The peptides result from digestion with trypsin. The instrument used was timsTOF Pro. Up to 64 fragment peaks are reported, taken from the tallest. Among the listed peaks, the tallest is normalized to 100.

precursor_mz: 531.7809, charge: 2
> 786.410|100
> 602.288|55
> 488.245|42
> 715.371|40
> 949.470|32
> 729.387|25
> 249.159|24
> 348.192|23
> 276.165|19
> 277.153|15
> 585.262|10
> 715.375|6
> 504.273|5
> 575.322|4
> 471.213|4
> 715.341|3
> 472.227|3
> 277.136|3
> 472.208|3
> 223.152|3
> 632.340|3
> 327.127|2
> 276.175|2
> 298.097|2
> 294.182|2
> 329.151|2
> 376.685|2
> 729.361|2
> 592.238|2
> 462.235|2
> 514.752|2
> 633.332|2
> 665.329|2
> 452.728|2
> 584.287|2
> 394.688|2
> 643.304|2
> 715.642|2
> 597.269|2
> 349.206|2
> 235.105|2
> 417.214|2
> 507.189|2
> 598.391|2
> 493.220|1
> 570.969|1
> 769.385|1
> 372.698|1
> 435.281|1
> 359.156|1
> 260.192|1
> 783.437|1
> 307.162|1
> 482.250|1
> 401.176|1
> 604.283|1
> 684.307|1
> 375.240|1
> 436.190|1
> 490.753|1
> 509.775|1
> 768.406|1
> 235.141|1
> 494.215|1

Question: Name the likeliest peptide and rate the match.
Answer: IYAINPDTR
ID confidence: 99%

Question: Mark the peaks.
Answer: 235.105 -> internal YA, 249.159 -> a2, 276.165 -> y2, 277.153 -> b2, 327.127 -> internal NPD, 348.192 -> b3, 462.235 -> internal YAIN, 471.213 -> y4-NH3, 488.245 -> y4, 575.322 -> b5, 585.262 -> y5-NH3, 602.288 -> y5, 715.375 -> y6, 768.406 -> y7-H2O, 769.385 -> b7-H2O, 786.410 -> y7, 949.470 -> y8

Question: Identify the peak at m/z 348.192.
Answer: The signal at m/z 348.192 is annotated b3: the first 3 residues (IYA), charge 1+.

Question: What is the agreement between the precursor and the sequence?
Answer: Error -3.1 ppm vs. calculated m/z 531.7826.

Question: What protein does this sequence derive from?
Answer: Vacuole morphology and inheritance protein 14 (VAC14, Q06708), residues 215 to 223.